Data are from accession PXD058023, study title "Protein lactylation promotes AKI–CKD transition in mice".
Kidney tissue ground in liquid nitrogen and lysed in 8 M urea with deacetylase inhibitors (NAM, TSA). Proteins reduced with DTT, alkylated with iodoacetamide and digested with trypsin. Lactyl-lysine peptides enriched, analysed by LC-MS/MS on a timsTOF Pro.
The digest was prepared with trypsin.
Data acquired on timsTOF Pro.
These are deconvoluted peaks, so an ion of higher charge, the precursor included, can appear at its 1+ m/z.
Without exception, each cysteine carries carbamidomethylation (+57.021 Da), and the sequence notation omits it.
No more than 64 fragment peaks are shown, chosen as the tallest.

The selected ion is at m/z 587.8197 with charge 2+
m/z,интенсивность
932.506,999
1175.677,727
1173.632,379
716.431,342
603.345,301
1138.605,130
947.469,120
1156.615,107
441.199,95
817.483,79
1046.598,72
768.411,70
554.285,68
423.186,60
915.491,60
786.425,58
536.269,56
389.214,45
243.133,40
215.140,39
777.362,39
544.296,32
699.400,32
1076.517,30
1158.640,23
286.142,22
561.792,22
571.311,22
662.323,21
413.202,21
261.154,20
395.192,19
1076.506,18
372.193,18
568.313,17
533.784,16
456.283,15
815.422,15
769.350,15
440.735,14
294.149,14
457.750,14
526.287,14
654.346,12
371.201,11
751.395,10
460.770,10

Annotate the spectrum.
261.154 y2 | 389.214 y3 | 603.345 y4 | 716.431 y5 | 817.483 y6 | 932.506 y7 | 243.133 b2 | 786.425 b6 | 457.750 b7^2 | 372.193 y3-NH3 | 699.400 y5-NH3 | 915.491 y7-NH3 | 441.199 b4-H2O | 554.285 b5-H2O | 768.411 b6-H2O | 215.140 a2 | 456.283 int(LK(hib)Q) | 544.296 int(DTLK(hib))

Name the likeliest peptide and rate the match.
EIDTLK(hib)QNK
Estimated probability: 90%